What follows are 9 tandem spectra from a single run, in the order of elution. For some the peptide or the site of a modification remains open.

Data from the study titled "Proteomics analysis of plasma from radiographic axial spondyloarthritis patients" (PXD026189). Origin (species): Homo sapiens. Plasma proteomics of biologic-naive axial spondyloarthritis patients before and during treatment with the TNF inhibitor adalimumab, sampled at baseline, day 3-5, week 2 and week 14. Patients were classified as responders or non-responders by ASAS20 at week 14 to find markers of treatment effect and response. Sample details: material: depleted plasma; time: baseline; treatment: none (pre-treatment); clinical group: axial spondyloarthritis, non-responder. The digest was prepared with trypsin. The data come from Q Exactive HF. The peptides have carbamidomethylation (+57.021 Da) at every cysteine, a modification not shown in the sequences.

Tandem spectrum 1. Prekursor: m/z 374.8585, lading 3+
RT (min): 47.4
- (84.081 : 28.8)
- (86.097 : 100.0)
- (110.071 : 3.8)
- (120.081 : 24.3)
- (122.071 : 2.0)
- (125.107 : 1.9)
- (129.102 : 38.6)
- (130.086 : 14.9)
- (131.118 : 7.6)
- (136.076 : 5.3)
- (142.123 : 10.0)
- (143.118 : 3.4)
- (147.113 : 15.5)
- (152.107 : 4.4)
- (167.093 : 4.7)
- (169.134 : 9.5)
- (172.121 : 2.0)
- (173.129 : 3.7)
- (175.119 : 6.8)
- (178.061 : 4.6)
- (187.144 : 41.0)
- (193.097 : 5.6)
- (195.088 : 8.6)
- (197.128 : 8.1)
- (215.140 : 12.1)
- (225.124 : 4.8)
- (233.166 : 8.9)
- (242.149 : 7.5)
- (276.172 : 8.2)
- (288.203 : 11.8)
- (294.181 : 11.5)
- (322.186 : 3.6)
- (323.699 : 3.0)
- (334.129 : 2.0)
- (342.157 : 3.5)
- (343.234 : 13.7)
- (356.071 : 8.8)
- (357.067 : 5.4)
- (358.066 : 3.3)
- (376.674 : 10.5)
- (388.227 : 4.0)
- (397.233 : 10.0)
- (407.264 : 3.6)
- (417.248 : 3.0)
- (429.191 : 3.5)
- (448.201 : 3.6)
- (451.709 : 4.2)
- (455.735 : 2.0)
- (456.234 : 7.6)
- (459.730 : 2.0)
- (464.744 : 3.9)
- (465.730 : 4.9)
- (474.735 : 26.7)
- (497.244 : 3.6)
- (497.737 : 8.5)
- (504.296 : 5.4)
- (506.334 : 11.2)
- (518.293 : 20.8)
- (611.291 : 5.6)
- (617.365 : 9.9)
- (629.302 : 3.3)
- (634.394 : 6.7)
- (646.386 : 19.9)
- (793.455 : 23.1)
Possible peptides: none found

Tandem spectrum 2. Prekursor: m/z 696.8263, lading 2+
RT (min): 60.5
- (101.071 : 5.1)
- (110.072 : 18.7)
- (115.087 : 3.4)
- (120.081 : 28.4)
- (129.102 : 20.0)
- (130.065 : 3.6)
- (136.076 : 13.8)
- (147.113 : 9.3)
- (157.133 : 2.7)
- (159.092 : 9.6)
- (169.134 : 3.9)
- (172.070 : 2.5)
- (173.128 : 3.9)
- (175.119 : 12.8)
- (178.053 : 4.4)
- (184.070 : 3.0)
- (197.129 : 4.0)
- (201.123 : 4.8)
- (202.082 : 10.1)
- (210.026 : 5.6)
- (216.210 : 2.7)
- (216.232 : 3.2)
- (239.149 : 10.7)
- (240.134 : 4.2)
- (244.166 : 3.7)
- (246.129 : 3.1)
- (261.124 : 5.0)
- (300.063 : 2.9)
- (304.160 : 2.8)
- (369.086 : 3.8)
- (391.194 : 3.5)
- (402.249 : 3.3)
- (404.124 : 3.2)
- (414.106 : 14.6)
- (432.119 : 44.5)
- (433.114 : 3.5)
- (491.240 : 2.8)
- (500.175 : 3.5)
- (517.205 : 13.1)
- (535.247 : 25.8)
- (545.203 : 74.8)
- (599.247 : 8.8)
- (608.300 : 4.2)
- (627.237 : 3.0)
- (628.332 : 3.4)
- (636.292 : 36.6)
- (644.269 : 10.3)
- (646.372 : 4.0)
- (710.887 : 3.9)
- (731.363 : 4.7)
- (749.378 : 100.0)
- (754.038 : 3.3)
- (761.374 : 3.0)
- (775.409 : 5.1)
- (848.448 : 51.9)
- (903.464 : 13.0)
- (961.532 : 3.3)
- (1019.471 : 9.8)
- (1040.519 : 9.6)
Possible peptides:
1) CSSN[-17.0265]LVLTGSSER - 45%
Peak assignments:
  175.12 y1+
  304.16 y2+
  391.19 y3+
  404.12 a4+
  414.11 b4-H2O+
  432.12 b4+
  517.21 a5+
  535.25 y5+
  545.20 b5+
  608.30 y12-NH3++
  627.24 b6-NH3+
  636.29 y6+
  644.27 b6+
  731.36 y7-H2O+
  749.38 y7+
  848.45 y8+
  961.53 y9+

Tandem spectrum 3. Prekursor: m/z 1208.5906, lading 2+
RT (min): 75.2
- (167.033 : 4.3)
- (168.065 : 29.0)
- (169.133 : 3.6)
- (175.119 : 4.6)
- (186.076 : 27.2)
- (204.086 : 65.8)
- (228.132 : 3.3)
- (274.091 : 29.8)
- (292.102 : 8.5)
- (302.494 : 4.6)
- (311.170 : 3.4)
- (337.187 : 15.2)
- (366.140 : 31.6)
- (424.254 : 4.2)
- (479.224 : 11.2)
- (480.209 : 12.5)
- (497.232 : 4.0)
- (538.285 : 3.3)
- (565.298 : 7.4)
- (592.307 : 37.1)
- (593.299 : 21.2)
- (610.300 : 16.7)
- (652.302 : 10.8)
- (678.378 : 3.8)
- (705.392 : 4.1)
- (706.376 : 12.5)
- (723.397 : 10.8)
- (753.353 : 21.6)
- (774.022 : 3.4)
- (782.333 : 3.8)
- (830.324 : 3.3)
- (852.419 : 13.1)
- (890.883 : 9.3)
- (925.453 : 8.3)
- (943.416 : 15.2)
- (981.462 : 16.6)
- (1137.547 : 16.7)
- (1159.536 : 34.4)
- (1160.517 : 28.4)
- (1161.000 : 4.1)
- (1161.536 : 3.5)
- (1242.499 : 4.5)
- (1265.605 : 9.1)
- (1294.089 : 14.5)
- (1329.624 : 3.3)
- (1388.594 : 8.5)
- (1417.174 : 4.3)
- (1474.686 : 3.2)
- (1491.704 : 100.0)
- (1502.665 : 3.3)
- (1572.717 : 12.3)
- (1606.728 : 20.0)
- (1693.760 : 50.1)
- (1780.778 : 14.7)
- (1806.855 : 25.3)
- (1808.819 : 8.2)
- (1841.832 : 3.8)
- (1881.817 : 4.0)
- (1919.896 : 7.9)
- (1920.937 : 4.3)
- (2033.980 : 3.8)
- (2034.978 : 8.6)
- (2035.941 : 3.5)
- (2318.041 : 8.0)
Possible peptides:
1) QGPVN[+0.9840]LLSDPEQGVEVTGQYER - 85%
2) Q[+0.9840]GPVNLLSDPEQGVEVTGQYER - 10%
Intensity explained: 48%
Cleavages seen: 13 of 21
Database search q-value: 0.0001
Species: Homo sapiens
Stretches of unproven order: Q1-V4, P10-E11, G13-V14, G18-E21
Peak assignments for the leading candidate:
  175.12 y1+
  479.22 b5-H2O+
  480.21 b5-NH3+
  497.23 b5+
  592.31 b6-H2O+
  593.30 b6-NH3+
  652.30 y5+
  705.39 b7-H2O+
  706.38 b7-NH3+
  723.40 b7+
  753.35 y6+
  852.42 y7+
  925.45 b9+
  981.46 y8+
  1137.55 y10+
  1265.61 y11+
  1474.69 y13-NH3+
  1491.70 y13+
  1606.73 y14+
  1693.76 y15+
  1806.86 y16+
  1919.90 y17+
  2034.98 y18+

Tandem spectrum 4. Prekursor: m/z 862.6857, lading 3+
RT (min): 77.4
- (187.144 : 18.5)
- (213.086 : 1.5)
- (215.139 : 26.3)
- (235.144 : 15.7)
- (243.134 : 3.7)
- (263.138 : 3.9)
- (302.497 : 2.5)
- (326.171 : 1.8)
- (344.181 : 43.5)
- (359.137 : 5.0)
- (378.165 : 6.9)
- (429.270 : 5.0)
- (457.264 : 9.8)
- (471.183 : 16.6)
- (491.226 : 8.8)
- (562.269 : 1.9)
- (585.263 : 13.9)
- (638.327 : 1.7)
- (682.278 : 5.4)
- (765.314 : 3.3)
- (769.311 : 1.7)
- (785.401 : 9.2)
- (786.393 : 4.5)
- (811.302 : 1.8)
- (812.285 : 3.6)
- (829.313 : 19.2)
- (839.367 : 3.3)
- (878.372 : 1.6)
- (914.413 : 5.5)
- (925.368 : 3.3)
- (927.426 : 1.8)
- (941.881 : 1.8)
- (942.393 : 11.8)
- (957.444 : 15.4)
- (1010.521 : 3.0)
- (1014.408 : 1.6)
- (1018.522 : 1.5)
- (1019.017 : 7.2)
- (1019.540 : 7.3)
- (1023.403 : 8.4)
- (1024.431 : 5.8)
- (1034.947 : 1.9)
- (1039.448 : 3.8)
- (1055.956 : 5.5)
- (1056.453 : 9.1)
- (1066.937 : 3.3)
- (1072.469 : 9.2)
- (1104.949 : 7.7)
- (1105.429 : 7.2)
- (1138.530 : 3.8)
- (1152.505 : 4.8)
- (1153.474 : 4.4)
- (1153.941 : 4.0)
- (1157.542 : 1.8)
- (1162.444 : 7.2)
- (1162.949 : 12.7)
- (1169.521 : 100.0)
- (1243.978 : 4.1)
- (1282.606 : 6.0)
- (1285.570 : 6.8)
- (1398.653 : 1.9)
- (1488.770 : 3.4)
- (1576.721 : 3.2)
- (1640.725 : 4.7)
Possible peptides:
1) VYDYYETDEFAIAEYNAPCSK + a potassium ion in place of a proton (+37.956 Da) (site open) - 90%
Species: Homo sapiens
Peak assignments:
  235.14 a2+
  263.14 b2+
  378.17 b3+
  491.23 y4+
  562.27 y5+
  769.31 y13++
  839.37 y7+
  941.88 y16++
  1014.41 y17-H2O++
  1023.40 y17++
  1039.45 y9+
  1104.95 y18++
  1153.47 y19-H2O++
  1153.94 y19-NH3++
  1162.44 y19++
  1162.95 y19++ iso1
  1243.98 y20++

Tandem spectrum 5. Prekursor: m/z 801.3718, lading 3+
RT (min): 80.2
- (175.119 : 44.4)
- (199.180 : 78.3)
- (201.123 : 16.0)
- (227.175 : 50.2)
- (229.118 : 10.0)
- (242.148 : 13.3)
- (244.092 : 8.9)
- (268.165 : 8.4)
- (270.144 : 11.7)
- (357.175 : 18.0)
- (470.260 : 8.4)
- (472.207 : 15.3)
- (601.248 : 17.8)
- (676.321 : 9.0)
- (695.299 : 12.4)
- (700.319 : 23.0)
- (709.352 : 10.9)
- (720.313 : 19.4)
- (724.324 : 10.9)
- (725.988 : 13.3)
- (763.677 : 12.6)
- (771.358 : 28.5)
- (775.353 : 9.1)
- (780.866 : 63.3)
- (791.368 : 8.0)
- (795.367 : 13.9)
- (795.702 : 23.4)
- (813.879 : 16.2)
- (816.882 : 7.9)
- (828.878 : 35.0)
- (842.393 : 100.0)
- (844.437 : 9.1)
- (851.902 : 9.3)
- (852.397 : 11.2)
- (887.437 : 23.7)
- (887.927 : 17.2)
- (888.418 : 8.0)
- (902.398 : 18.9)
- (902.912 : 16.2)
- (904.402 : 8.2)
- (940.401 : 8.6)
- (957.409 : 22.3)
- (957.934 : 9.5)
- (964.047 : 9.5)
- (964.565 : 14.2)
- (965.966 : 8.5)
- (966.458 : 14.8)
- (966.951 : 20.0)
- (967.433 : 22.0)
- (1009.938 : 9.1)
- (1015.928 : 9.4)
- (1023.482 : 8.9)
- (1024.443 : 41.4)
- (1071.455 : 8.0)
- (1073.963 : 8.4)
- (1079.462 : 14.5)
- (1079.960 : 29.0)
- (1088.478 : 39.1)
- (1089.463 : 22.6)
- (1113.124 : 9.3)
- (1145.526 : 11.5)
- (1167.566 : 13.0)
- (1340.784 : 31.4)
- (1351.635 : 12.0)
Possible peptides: unassigned

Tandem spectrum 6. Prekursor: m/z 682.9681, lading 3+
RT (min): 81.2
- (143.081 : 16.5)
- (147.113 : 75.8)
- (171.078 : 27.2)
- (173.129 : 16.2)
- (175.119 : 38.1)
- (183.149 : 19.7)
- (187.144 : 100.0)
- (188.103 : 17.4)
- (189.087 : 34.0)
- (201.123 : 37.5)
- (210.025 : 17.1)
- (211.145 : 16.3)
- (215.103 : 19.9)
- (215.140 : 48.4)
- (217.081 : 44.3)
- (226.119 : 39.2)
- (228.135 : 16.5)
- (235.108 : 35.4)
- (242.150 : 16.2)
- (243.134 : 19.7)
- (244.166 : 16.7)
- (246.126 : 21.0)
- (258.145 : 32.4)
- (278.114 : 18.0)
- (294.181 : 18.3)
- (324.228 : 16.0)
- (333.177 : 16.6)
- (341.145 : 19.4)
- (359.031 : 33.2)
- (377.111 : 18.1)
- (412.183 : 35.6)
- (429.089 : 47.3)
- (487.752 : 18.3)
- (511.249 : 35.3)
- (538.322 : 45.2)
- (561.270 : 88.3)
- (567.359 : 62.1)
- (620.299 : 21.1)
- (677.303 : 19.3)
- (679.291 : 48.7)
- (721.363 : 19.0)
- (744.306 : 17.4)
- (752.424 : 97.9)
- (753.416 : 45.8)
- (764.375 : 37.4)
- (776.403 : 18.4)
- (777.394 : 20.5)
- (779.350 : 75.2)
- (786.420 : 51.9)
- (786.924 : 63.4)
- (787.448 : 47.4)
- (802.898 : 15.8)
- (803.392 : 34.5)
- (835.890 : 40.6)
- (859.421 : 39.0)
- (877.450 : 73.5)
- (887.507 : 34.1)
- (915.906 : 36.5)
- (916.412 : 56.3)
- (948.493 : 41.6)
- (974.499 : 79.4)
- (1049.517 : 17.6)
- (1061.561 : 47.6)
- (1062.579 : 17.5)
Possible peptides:
1) TDCLSLPSFENAIPMGEK + a potassium ion in place of a proton (+37.956 Da) (site open) - 40%
Peak assignments:
  147.11 y1+
  189.09 a2+
  217.08 b2+
  258.15 y2-H2O+
  333.18 y3+
  377.11 b3+
  561.27 y5+
  677.30 prec-NH3+++
  679.29 y12++
  779.35 y14++
  835.89 y15++
  859.42 y8+
  915.91 y16++
  916.41 y16++ iso1

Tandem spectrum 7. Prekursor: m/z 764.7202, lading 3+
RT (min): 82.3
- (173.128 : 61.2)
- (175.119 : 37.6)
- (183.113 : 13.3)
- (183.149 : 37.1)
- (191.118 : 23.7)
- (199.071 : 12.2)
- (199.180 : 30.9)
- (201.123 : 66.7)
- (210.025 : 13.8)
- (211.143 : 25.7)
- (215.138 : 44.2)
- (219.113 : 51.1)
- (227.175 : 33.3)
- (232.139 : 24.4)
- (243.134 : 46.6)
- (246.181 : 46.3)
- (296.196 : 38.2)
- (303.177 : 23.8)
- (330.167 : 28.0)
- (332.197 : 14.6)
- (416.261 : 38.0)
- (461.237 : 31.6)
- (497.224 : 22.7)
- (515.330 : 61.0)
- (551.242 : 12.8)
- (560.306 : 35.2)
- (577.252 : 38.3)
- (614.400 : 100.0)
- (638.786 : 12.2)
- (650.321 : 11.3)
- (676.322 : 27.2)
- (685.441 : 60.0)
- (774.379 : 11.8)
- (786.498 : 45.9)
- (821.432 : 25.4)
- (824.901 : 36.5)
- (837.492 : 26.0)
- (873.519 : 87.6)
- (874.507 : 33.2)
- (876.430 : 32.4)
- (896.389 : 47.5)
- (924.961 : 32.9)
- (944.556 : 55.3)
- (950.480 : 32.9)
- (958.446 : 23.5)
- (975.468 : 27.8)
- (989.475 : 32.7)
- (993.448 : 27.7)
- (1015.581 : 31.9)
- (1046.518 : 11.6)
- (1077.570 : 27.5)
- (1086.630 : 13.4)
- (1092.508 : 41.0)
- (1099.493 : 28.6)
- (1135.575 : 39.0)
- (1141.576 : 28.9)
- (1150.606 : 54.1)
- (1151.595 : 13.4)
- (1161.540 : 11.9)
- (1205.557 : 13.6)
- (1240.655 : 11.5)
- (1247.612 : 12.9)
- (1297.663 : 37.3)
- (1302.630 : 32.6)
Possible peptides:
1) AFLEVN[+0.9840]EEGSEAAASTAVVIAGR - 25%
2) AFLEVNEEGSEAAASTAVVIAGR picked at isotope +1 - 15%
Peak assignments for the leading candidate:
  175.12 y1+
  191.12 a2+
  219.11 b2+
  232.14 y2+
  303.18 y3+
  332.20 b3+
  416.26 y4+
  461.24 b4+
  515.33 y5+
  560.31 b5+
  614.40 y6+
  685.44 y7+
  786.50 y8+
  873.52 y9+
  944.56 y10+
  1015.58 y11+
  1086.63 y12+

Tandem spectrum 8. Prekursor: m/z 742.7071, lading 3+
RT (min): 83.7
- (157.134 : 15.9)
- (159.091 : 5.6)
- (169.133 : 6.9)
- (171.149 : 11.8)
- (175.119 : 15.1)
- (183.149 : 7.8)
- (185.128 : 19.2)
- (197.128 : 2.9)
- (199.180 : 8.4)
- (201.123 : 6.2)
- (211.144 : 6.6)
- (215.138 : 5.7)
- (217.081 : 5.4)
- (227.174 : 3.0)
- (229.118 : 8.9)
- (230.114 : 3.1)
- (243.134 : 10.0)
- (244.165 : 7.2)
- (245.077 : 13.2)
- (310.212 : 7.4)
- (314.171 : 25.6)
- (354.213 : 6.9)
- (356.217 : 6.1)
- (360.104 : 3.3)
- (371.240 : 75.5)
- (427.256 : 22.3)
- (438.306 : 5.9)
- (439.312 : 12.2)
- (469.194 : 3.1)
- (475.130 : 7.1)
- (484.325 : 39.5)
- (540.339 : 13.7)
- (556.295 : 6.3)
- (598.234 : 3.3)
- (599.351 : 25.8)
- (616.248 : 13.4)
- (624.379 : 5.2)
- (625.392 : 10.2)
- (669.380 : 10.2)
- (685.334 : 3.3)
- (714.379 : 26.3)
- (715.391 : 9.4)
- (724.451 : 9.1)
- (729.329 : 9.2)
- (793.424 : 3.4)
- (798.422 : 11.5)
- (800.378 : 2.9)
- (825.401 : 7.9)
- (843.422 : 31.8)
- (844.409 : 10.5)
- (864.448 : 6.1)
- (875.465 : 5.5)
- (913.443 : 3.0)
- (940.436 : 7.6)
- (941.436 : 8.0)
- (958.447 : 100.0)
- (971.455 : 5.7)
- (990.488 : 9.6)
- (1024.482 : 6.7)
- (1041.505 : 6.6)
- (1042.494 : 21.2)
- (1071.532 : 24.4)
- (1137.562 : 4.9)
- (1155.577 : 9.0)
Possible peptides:
1) ALEILQ[+0.9840]EEDLIDEDDIPVR - 99%
Intensity explained: 78%
Cleavages seen: 15 of 18
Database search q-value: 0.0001
Stretches of unproven order: A1-L2, E8-D9, P17-V18
Peak assignments:
  157.13 a2+
  169.13 internal PV-CO
  175.12 y1+
  183.15 internal IP-CO
  185.13 b2+
  197.13 internal PV
  199.18 internal IL-CO
  201.12 internal DL-CO
  211.14 internal IP
  215.14 internal LE-CO
  217.08 internal ED-CO
  227.17 internal IL
  229.12 internal DL
  243.13 internal LE
  245.08 internal ED
  310.21 internal IPV
  314.17 b3+
  354.21 y3-NH3+
  356.22 internal LEI
  360.10 internal DED
  371.24 y3+
  427.26 b4+
  475.13 internal DEDD
  484.33 y4+
  540.34 b5+
  599.35 y5+
  669.38 b6+
  714.38 y6+
  798.42 b7+
  843.42 y7+
  940.44 y8-H2O+
  941.44 y8-H2O+ iso1
  958.45 y8+
  1024.48 b9-H2O+
  1042.49 b9+
  1071.53 y9+
  1137.56 b10-H2O+
  1155.58 b10+

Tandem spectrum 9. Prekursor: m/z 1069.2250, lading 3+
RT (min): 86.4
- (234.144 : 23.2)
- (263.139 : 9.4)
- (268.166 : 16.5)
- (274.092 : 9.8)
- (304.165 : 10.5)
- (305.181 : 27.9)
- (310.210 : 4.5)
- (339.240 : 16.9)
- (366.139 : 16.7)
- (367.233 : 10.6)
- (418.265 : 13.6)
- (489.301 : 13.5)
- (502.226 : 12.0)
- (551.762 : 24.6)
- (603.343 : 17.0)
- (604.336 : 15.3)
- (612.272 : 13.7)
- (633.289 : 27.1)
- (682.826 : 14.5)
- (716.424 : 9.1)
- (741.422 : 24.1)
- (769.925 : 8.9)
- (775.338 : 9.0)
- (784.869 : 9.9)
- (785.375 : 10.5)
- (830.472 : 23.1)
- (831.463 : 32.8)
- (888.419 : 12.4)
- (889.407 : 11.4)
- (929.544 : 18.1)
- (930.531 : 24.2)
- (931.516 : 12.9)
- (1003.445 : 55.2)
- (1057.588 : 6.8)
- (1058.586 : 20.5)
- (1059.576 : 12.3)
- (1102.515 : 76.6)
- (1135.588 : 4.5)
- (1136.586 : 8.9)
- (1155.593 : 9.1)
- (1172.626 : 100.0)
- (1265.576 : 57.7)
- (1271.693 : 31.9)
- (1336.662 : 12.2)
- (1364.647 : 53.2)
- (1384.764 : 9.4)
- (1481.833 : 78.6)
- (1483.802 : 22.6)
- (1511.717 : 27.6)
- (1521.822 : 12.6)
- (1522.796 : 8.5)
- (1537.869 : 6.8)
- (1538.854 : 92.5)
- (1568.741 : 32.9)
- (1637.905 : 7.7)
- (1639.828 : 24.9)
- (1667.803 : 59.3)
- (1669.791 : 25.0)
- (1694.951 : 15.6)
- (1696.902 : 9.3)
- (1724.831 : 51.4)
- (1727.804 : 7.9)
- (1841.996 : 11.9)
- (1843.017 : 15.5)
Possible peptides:
1) NPREDYLDVYVFGVGPLVNQ[+0.9840]VNINALASK - 65%
2) NPREDYLDVYVFGVGPLVN[+0.9840]QVNINALASK - 15%
3) NPREDYLDVYVFGVGPLVNQVN[+0.9840]INALASK - 15%
Species: Homo sapiens
Peak assignments for the leading candidate:
  234.14 y2+
  263.14 internal VY
  268.17 internal GPL
  304.17 internal VFG
  305.18 y3+
  310.21 internal PLV
  367.23 internal VGPL
  418.27 y4+
  489.30 y5+
  502.23 b8++
  551.76 b9++
  603.34 y6+
  612.27 b5+
  633.29 b10++
  682.83 b11++
  716.42 y7+
  741.42 y14++
  769.93 y15++
  775.34 b6+
  784.87 b13++
  785.38 b13++ iso1
  830.47 y8+
  888.42 b7+
  929.54 y9+
  1003.45 b8+
  1058.59 y10+
  1102.52 b9+
  1155.59 y11-NH3+
  1172.63 y11+
  1265.58 b10+
  1271.69 y12+
  1364.65 b11+
  1384.76 y13+
  1481.83 y14+
  1511.72 b12+
  1521.82 y15-NH3+
  1538.85 y15+
  1568.74 b13+
  1637.91 y16+
  1667.80 b14+
  1694.95 y17+
  1724.83 b15+
  1842.00 y18+